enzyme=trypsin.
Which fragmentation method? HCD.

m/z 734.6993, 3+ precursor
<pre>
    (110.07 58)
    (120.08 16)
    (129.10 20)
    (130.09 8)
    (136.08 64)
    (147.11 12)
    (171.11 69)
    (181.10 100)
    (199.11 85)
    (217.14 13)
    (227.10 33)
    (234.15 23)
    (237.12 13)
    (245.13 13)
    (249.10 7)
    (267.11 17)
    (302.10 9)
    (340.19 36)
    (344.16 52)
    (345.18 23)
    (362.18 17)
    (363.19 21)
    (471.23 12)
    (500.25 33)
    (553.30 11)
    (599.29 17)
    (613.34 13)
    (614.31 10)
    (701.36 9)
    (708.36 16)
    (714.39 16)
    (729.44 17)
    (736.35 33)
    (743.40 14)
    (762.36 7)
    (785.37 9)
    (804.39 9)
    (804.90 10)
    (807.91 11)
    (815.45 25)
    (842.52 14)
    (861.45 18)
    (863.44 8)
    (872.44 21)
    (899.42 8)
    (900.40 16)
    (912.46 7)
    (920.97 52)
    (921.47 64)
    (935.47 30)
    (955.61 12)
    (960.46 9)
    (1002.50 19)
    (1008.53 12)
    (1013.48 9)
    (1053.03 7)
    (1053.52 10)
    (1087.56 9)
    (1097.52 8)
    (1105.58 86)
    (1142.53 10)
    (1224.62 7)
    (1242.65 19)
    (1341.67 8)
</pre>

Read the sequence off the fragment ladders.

Since the precursor at m/z 734.6993 has charge 3+, its neutral mass is 2201.076 Da.

y series, reading in from the C-terminus, initial value water plus a proton (19.018):
y1 147.11: +128.09 = K
y2 234.15: +87.04 = S
y3 363.19: +129.04 = E
y4 500.25: +137.06 = H
y5 613.34: +113.09 = L/I
y6 714.39: +101.05 = T
y7 861.45: +147.06 = F
y8 1008.53: +147.08 = F
y9 1105.58: +97.05 = P
y10 1242.65: +137.07 = H
Step from the last y ion to MH+: 959.43 = a gap of unknown composition

The b series is read from the N-terminus and starts from a proton (1.007):
b2 199.11: +198.10 = a gap (could be P + T, in either order)
b3 362.18: +163.07 = Y
b? 701.36: +339.18 = a gap of unknown composition
b? 960.46: +259.10 = a gap (could be C(+57.02) + V, or M + Q, in either order)
b? 1097.52: +137.06 = H

So far the sequence reads {198.10}Y{339.18}{259.10}HPFFTLHESK, with masses in place of the unread parts. Mass does not tell L from I, so L stands for either.

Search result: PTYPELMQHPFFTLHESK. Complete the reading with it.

198.10 = PT (calculated 198.100)
339.18 = PEL (calculated 339.179)
259.10 = MQ (calculated 259.099)
Peptide mass: 2201.062 Da (calculated).

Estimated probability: 99%
What each peak is: 181.10 = b2-H2O | 1105.58 = y9 | 199.11 = b2 | 171.11 = a2 | 921.47 = y15²⁺+i | 136.08 = Imm-Y | 110.07 = Imm-H | 920.97 = y15²⁺ | 344.16 = b3-H2O | 340.19 = int(PEL) | 500.25 = y4 | 736.35 = b12-NH3²⁺ | 227.10 = int(PE) | 234.15 = y2 | 345.18 = y3-H2O | 872.44 = y14²⁺ | 363.19 = y3 | 129.10 = y1-H2O | 1002.50 = y16²⁺ | 1242.65 = y10 | 861.45 = y7 | 362.18 = b3 | 267.11 = int(HE) | 599.29 = int(PELMQ) | 120.08 = Imm-F | 714.39 = y6 | 743.40 = int(PFFTLH) | 245.13 = int(PF) | 613.34 = y5 | 217.14 = int(PF-CO) | 1008.53 = y8 | 471.23 = int(PELM) | 147.11 = y1 | 553.30 = y9²⁺ | 807.91 = y13²⁺ | 614.31 = y15³⁺ | 1053.52 = y17²⁺+i | 960.46 = b8 | 701.36 = b6 | 1087.56 = y9-H2O | 130.09 = y1-NH3 | 1097.52 = b9 | 863.44 = y14-H2O²⁺ | 249.10 = int(HE-H2O) | 1053.03 = y17²⁺